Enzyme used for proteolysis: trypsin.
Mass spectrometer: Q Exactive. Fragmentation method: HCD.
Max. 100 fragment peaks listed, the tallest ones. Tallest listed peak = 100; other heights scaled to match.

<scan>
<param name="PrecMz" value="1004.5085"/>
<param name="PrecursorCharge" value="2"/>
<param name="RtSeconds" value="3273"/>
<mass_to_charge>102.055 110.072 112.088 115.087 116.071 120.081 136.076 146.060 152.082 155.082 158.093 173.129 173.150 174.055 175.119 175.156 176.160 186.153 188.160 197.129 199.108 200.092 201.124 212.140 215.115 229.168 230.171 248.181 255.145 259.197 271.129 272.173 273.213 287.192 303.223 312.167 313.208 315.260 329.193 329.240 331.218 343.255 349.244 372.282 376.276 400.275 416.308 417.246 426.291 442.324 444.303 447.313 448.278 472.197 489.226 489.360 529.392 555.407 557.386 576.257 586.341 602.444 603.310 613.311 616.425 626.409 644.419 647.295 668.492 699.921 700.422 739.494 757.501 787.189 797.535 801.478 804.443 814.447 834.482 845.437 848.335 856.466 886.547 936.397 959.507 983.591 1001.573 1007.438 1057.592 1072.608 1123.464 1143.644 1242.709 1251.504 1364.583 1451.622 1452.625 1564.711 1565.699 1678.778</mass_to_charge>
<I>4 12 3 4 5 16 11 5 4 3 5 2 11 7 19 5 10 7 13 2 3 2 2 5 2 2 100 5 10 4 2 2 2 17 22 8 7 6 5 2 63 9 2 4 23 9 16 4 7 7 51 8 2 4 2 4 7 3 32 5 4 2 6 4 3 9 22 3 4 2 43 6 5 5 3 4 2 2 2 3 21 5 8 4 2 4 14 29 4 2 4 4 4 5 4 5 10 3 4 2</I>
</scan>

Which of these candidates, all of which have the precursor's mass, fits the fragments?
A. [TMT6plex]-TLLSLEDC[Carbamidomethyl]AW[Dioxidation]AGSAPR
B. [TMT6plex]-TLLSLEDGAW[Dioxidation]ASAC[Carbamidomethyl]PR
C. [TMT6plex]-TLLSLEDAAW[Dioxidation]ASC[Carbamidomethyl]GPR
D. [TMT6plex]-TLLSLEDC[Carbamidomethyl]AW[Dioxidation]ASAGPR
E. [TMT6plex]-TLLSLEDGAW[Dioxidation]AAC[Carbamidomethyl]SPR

C = [TMT6plex]-TLLSLEDAAW[Dioxidation]ASC[Carbamidomethyl]GPR. b and y ion matches: 14 for A, 14 for B, 21 for C, 15 for D and 14 for E.

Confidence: probable
Peaks accounted for: 102.055 -> imm E, 112.088 -> imm R-17, 155.082 -> int GP, 158.093 -> y1-17, 173.129 -> int LS-28, 175.119 -> y1, 201.124 -> int LS, 230.171 -> intact tag, 255.145 -> y2-17, 272.173 -> y2, 303.223 -> a1, 312.167 -> y3-17, 329.193 -> y3, 331.218 -> b1, 416.308 -> a2, 426.291 -> b2-18, 444.303 -> b2, 472.197 -> y4-17, 489.226 -> y4, 529.392 -> a3, 557.386 -> b3, 576.257 -> y5, 616.425 -> a4, 626.409 -> b4-18, 644.419 -> b4, 647.295 -> y6, 739.494 -> b5-18, 757.501 -> b5, 848.335 -> y7-17, 886.547 -> b6, 936.397 -> y8, 1001.573 -> b7, 1007.438 -> y9, 1072.608 -> b8, 1143.644 -> b9, 1251.504 -> y11, 1364.583 -> y12, 1451.622 -> y13, 1564.711 -> y14